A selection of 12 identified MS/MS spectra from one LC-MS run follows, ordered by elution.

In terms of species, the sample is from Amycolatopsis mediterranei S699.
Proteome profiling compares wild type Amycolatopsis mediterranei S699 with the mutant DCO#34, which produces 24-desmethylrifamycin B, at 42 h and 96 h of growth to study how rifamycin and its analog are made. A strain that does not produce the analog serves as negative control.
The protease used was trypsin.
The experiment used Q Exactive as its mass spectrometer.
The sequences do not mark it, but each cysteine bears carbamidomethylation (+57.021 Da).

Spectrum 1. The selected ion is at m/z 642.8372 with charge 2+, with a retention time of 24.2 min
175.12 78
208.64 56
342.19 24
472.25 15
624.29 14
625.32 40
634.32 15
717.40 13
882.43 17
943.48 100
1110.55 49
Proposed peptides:
#1 GAGRPEATAAVER, 90%
PTMs: none
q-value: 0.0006
Precursor neutral mass: 1283.660 Da
Order not fixed by the main ion series: G1-R4, P5-E6, A7-A10, V11-E12
Fragment matches: y1 175.12 | y7 717.40 | y9 943.48 | y9++ 472.25 | b4 342.19 | b10 882.43 | b12 1110.55 | parent-NH3++ 634.32

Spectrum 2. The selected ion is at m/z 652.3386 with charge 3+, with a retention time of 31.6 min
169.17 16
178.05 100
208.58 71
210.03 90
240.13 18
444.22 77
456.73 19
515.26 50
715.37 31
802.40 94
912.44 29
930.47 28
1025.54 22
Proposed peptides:
#1 KQQAAQQELQSSLAPGDR, 90%
PTMs: none
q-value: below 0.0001
Precursor neutral mass: 1953.994 Da
Order not fixed by the main ion series: K1-E8, S12-L13, P15-R18
Fragment matches: y4 444.22 | y5 515.26 | y7 715.37 | y8 802.40 | y9 930.47 | b8 912.44 | b8++ 456.73 | b9 1025.54 | b2-NH3 240.13

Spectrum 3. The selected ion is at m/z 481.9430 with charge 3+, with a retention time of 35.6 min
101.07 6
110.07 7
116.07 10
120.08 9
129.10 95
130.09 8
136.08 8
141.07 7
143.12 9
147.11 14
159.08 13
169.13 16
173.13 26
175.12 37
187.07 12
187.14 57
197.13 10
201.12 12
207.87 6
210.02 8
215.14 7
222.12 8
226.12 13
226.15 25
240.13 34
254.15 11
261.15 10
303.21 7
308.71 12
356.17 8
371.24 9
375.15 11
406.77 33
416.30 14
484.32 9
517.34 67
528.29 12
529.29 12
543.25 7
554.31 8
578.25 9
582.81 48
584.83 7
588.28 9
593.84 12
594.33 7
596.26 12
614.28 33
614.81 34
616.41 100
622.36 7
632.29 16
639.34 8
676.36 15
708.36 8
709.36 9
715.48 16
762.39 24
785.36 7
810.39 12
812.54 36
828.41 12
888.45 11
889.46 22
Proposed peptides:
#1 EKTGTDPVVTLKR, 99%
PTMs: none
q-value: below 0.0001
Precursor neutral mass: 1442.807 Da
Order not fixed by the main ion series: E1-K2, T3-D6
Fragment matches: y1 175.12 | y2 303.21 | y3 416.30 | y4 517.34 | y5 616.41 | y5++ 308.71 | y6 715.48 | y7 812.54 | y7++ 406.77 | y11++ 593.84 | b6 632.29 | b8 828.41 | y11-H2O++ 584.83 | b2-H2O 240.13 | b6-H2O 614.28 | b7-H2O++ 356.17 | b8-H2O 810.39 | internal TGTD 375.15

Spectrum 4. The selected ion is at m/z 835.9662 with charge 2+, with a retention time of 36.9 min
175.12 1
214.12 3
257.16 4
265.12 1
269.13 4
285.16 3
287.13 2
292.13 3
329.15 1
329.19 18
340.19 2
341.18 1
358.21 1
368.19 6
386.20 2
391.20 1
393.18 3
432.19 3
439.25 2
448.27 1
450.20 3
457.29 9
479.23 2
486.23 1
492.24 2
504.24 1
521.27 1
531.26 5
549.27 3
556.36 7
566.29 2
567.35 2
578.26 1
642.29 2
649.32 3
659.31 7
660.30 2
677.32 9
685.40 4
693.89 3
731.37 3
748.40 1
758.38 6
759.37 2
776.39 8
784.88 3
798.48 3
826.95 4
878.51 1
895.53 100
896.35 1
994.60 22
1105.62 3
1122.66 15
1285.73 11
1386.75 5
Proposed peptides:
#1 VGGATYQVPIEVKPGR, 99%
PTMs: none
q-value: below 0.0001
Precursor neutral mass: 1669.918 Da
Order not fixed by the main ion series: V1-G3, P14-G15
Fragment matches: y1 175.12 | y3 329.19 | y4 457.29 | y5 556.36 | y6 685.40 | y7 798.48 | y8 895.53 | y8++ 448.27 | y9 994.60 | y10 1122.66 | y11 1285.73 | y12++ 693.89 | b3 214.12 | b4 285.16 | b5 386.20 | b6 549.27 | b7 677.32 | b8 776.39 | y8-NH3 878.51 | y10-NH3 1105.62 | b5-H2O 368.19 | b6-H2O 531.26 | b7-H2O 659.31 | b7-NH3 660.30 | b8-H2O 758.38 | b8-NH3 759.37 | a4 257.16 | a5 358.21 | a6 521.27 | a8 748.40 | parent-H2O++ 826.95 | internal TY 265.12 | internal GGAT 287.13 | internal YQ 292.13 | internal YQV 391.20 | internal TYQ 393.18 | internal VPIE 439.25 | internal TYQV 492.24 | internal PIEVK 567.35

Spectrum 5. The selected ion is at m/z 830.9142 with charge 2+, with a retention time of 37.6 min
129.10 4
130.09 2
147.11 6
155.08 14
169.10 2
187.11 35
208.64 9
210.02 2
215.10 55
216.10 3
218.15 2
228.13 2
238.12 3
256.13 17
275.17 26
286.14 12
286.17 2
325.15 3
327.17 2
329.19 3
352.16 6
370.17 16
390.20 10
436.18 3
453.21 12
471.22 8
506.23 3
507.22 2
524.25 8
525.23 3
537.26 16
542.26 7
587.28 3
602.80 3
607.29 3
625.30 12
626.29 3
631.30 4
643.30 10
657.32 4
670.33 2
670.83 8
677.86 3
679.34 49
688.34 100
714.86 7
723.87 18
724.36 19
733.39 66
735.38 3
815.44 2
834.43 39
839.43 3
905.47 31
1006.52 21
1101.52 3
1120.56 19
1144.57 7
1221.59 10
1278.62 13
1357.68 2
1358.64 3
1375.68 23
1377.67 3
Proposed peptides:
#1 DVAPGTNTATPVFDGAK, 99%
PTMs: none
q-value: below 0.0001
Precursor neutral mass: 1659.814 Da
Order not fixed by the main ion series: D1-V2, G5-T6, P11-V12
Fragment matches: y1 147.11 | y2 218.15 | y3 275.17 | y4 390.20 | y5 537.26 | y7 733.39 | y8 834.43 | y9 905.47 | y10 1006.52 | y11 1120.56 | y13 1278.62 | y14 1375.68 | y14++ 688.34 | y15++ 723.87 | b2 215.10 | b3 286.14 | y1-H2O 129.10 | y1-NH3 130.09 | y13-NH3++ 631.30 | y14-H2O 1357.68 | y14-NH3 1358.64 | y14-H2O++ 679.34 | y15-H2O++ 714.86 | a2 187.11 | internal PG 155.08 | internal AP 169.10 | internal PGT-H2O 238.12 | internal PGT 256.13 | internal PGTN 370.17 | internal PGTNT 471.22 | internal PGTNTA 542.26 | internal PVFDGA 587.28

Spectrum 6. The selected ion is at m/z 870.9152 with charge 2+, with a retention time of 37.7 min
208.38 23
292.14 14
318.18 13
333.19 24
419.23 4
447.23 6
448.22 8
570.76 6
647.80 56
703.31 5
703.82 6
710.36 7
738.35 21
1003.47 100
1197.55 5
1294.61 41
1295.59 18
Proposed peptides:
#1 FGIEPGHPLETDDTGR, 90%
PTMs: none
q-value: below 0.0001
Precursor neutral mass: 1739.816 Da
Order not fixed by the main ion series: F1-I3, P8-D12, T14-R16
Fragment matches: y3 333.19 | y4 448.22 | y9 1003.47 | y10++ 570.76 | y11 1197.55 | y12 1294.61 | y12++ 647.80 | b3 318.18 | b4 447.23 | b7 738.35 | y13-H2O++ 703.31 | y13-NH3++ 703.82 | a4 419.23 | a7 710.36 | internal PGH 292.14

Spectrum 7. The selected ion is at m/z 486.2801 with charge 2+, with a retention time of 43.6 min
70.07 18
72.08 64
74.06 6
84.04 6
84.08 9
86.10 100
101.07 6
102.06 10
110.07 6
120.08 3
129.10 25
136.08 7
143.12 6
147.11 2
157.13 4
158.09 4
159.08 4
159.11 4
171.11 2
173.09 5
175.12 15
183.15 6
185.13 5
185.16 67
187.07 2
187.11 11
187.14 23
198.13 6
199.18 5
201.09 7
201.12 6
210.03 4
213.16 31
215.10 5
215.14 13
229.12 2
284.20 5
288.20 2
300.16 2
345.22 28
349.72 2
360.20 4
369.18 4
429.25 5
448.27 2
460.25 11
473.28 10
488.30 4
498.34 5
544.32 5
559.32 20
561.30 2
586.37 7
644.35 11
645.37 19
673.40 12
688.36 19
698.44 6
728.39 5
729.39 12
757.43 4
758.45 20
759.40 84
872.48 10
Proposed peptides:
#1 VLAEVDGLR, 99%
PTMs: none
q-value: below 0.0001
Precursor neutral mass: 970.546 Da
Order not fixed by the main ion series: none
Fragment matches: y1 175.12 | y2 288.20 | y3 345.22 | y4 460.25 | y5 559.32 | y6 688.36 | y7 759.40 | y8 872.48 | b2 213.16 | b3 284.20 | y1-NH3 158.09 | a2 185.16 | internal GL-CO 143.12 | internal LA-CO 157.13 | internal GL 171.11 | internal AE-CO 173.09 | internal LA 185.13 | internal VD-CO 187.11 | internal AE 201.09 | internal EV-CO 201.12 | internal VD 215.10 | internal EV 229.12 | internal AEV 300.16 | V immonium 72.08 | E-H2O immonium 84.04 | L/I immonium 86.10 | E immonium 102.06

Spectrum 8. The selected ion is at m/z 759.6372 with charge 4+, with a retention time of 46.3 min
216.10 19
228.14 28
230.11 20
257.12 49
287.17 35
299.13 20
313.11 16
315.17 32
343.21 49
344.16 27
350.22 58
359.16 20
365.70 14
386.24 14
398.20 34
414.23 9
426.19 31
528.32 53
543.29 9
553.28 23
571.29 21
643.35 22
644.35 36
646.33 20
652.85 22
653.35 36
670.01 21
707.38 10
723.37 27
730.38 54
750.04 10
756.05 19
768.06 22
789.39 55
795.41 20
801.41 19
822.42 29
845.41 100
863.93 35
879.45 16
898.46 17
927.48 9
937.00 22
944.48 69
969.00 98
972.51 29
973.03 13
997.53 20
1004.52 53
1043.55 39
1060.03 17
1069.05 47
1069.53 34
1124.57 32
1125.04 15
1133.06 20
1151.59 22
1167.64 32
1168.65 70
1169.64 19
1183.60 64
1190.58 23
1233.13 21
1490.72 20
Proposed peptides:
#1 GAQSGGIVTQEAPIHVSNVM(ox)VVDSDGKPAR, 99%
PTMs: oxidation on M20
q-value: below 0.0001
Precursor neutral mass: 3034.520 Da
Order not fixed by the main ion series: G1-Q3, G5-I7, P13-I14, S17-V19, G26-K27, P28-R30
Fragment matches: y3 343.21 | y5 528.32 | y6 643.35 | y7 730.38 | y7++ 365.70 | y8 845.41 | y9 944.48 | y10 1043.55 | y11 1190.58 | y14 1490.72 | y15++ 795.41 | y16++ 863.93 | y18++ 969.00 | y18+++ 646.33 | y19++ 1004.52 | y19+++ 670.01 | y20++ 1069.05 | y21++ 1133.06 | y22++ 1183.60 | y22+++ 789.39 | y23++ 1233.13 | y23+++ 822.42 | b3 257.12 | b4 344.16 | b7 571.29 | b27+++ 898.46 | y18-CH4SO++ 937.00 | y19-CH4SO++ 972.51 | y20-H2O++ 1060.03 | y21-NH3++ 1124.57 | y22-CH4SO++ 1151.59 | b7-H2O 553.28 | a7 543.29 | internal QS 216.10 | internal GGI 228.14 | internal TQ 230.11 | internal SGGI 315.17 | internal IHV 350.22 | internal TQE 359.16 | internal DGKP 398.20

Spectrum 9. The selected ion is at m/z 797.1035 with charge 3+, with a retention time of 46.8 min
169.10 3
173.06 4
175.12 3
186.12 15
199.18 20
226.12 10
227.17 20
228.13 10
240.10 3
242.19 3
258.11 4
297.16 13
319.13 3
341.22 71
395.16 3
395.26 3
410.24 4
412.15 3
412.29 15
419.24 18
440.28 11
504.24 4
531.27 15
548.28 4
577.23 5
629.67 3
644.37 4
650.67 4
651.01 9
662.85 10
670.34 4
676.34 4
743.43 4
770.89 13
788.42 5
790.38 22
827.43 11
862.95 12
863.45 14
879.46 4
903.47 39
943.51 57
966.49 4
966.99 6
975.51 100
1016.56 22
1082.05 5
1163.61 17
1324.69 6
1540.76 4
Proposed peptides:
#1 LLNVPQALSEPRPPIM(ox)IGGGGEK, 90%
PTMs: oxidation on M16
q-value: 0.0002
Precursor neutral mass: 2388.289 Da
Order not fixed by the main ion series: P5-Q6, S9-E10, P11-I17, G18-K23
Fragment matches: y6 504.24 | y13 1324.69 | y13++ 662.85 | y15 1540.76 | y15++ 770.89 | y16++ 827.43 | y17++ 862.95 | y19++ 975.51 | y21++ 1082.05 | b2 227.17 | b3 341.22 | b4 440.28 | b17++ 943.51 | y19-H2O++ 966.49 | y19-NH3++ 966.99 | a2 199.18 | a4 412.29 | internal PQ 226.12 | internal LN 228.13 | internal PQA 297.16 | internal PQAL 410.24 | y17++ iso1 863.45
Likely co-fragmented peptide: GDEQFILNQEPFR/2 at m/z 796.89, with b2 173.06 | y1 175.12 | y3 419.24 | y4 548.28 | b5 577.23 | y5 676.34 | y6 790.38 | y7 903.47 | y9 1163.61

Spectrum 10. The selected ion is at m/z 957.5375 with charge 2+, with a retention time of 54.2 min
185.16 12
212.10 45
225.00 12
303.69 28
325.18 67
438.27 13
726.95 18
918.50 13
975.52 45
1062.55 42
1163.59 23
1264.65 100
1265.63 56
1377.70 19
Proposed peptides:
#1 IVPNLITTSGPGDLFTIR, 90%
PTMs: none
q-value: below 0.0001
Precursor neutral mass: 1913.060 Da
Order not fixed by the main ion series: I1-L5, P11-R18
Fragment matches: y8 918.50 | y9 975.52 | y10 1062.55 | y11 1163.59 | y12 1264.65 | y13 1377.70 | a2 185.16 | internal PN 212.10 | internal PNL 325.18 | internal PNLI 438.27

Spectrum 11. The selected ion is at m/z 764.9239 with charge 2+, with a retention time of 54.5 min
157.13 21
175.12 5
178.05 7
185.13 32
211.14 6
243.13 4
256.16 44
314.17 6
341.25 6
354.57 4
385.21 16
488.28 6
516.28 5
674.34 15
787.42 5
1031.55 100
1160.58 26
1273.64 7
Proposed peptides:
#1 LAAIEPFLADLAER, 99%
PTMs: none
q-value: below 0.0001
Precursor neutral mass: 1527.833 Da
Order not fixed by the main ion series: L1-A2, P6-F7, A9-D10, L11-E13
Fragment matches: y1 175.12 | y4 488.28 | y6 674.34 | y7 787.42 | y9 1031.55 | y9++ 516.28 | y10 1160.58 | b2 185.13 | b3 256.16 | y7-H2O++ 385.21 | a2 157.13 | internal IE 243.13 | internal AIE 314.17

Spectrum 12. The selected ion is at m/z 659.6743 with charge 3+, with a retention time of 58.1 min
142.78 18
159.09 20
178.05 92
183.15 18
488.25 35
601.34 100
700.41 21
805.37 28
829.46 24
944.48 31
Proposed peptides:
#1 ELHADLSGPIDEVINQAR, 90%
PTMs: none
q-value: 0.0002
Precursor neutral mass: 1976.001 Da
Order not fixed by the main ion series: E1-I10, N15-R18
Fragment matches: y4 488.25 | y5 601.34 | y6 700.41 | y7 829.46 | y8 944.48 | b8-H2O 805.37